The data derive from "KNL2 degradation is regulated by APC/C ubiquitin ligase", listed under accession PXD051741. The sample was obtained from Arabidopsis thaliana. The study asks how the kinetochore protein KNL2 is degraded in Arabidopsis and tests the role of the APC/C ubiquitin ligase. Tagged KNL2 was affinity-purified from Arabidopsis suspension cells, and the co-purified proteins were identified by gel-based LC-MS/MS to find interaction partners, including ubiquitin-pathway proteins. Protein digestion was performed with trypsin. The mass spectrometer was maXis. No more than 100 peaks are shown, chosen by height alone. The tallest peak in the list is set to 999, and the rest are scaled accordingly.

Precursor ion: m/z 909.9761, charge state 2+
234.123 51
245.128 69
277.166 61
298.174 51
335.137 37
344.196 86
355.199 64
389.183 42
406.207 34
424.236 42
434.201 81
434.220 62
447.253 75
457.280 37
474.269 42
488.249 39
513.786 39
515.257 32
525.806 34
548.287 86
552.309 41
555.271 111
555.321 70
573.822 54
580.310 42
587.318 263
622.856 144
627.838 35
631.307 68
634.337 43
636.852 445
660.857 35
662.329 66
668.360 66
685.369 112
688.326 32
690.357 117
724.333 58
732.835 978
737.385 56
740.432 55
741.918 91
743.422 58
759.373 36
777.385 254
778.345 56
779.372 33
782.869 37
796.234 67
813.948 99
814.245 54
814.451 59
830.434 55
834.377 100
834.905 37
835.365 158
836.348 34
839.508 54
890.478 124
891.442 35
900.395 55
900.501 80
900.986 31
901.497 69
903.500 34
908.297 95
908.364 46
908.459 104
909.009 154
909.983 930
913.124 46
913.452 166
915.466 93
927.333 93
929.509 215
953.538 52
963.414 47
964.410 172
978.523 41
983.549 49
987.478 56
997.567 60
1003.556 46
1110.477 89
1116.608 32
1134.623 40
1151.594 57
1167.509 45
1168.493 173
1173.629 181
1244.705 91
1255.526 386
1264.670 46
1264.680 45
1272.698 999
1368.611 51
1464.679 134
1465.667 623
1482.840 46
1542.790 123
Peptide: (+26)-IHFMLSSYAPVISAEK, 30%
Observed mass: 1817.938 Da
Matched peaks: y_4 434.220; y_11 1151.594; y_12 1264.680; y_14 1542.790; b_2 277.166; b_3 424.236; b_4 555.271; b_5 668.360; b_6-H2O 737.385; b_8-H2O 987.478; prec^2 909.983